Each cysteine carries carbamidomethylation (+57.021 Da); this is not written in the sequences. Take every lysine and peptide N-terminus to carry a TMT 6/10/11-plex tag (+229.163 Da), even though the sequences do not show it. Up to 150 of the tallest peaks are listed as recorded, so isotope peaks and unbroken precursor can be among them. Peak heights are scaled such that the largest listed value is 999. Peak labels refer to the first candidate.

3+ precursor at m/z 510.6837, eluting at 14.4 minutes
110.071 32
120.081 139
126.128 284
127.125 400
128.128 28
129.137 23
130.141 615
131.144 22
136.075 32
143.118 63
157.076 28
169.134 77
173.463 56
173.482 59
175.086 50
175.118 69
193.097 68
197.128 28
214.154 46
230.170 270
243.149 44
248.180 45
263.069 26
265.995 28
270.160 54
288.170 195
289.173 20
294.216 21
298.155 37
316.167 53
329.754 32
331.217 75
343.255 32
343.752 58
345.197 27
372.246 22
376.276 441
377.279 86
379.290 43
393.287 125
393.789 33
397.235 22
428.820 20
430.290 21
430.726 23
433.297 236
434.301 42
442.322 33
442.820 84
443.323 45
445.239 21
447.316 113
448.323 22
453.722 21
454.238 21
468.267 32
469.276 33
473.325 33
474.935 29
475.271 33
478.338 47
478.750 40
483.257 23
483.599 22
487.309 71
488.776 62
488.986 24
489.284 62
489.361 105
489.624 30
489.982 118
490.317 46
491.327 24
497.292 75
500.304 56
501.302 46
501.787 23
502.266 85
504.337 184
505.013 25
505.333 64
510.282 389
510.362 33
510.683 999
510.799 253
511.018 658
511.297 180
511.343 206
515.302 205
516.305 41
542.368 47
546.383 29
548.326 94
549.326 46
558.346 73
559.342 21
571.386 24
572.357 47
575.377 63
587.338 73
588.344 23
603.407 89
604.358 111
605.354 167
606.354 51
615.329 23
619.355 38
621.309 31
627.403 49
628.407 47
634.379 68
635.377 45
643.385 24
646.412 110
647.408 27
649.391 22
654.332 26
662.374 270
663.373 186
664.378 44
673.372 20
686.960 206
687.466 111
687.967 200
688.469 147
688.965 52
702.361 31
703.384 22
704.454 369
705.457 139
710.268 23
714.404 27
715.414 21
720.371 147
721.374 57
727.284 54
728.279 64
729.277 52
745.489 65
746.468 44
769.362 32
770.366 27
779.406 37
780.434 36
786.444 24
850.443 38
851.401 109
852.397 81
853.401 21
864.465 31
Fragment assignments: 126.128 reporter | 127.125 reporter | 128.128 reporter | 129.137 reporter | 130.141 reporter | 131.144 reporter | 230.170 whole tag | 294.216 b1²⁺ | 343.752 b2²⁺ | 376.276 y1 | 377.279 y1 M+1 | 393.287 b3²⁺ | 393.789 b3²⁺ M+1 | 430.290 y2-NH3 | 442.820 b4²⁺ | 443.323 b4²⁺ M+1 | 447.316 y2 | 448.323 y2 M+1 | 478.338 b5²⁺ | 505.013 parent-NH3³⁺ | 510.683 parent³⁺ | 511.018 parent³⁺ M+1 | 542.368 b6²⁺ | 558.346 y3-NH3 | 575.377 y3 | 646.412 y4 | 745.489 y5
Likeliest peptide: KVVVAQAK [secure]
Elemental formula: C62[13C]12H131N14[15N]3O16
Intensity explained: 36%
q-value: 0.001
Protein match: Dynein-1-beta heavy chain, flagellar inner arm I1 complex (DHC10, Q9MBF8)
Residues: 3117-3124
Organism: Chlamydomonas reinhardtii
Precursor neutral mass: 1529.029 Da
Residues the ladder does not order: none

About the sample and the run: Taxon: Chlamydomonas reinhardtii. Cells grown in TAP or nitrogen-free TAP under continuous light at 25 °C; extracellular vesicles isolated from culture medium and proteins analysed by LC-MS/MS on an Orbitrap Fusion. The digest was prepared with trypsin. Instrument = Orbitrap Fusion; fragmentation = HCD.